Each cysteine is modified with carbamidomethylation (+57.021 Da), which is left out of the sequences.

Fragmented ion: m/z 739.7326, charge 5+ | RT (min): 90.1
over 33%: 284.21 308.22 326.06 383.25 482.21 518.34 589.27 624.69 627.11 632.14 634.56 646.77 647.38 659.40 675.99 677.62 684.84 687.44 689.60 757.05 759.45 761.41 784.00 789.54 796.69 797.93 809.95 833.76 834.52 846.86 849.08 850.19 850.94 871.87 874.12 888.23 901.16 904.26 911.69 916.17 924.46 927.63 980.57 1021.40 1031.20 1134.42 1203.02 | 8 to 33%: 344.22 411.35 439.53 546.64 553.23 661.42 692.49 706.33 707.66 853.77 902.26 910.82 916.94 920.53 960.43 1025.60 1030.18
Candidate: ADDKVYPGEQYTYMLLATEEQSPGEGDGNCVTR picked at isotope +1
Reliability: 85%
Not ruled out: none of these [15%]
Modifications: only the fixed ones | Chemical formula: C156H237N41O59S2 | Bond coverage: 4 of 32 | From protein: Ceruloplasmin (CP, P00450) | Order not fixed by the main ion series: A1-Y6, P7-L15, A17-D27, G28-R33
Fragment annotation: 692.49 [b6], 706.33 [y6], 904.26 [y17^2], 960.43 [y18^2]

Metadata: Species sampled: Homo sapiens. Recorded for this sample: material: blood plasma, immunodepleted of 14 abundant proteins. Digested with trypsin. Mass spectrometer: LTQ Orbitrap Elite. Fragmentation method: CID. Fragment m/z values are accurate only to about 0.5.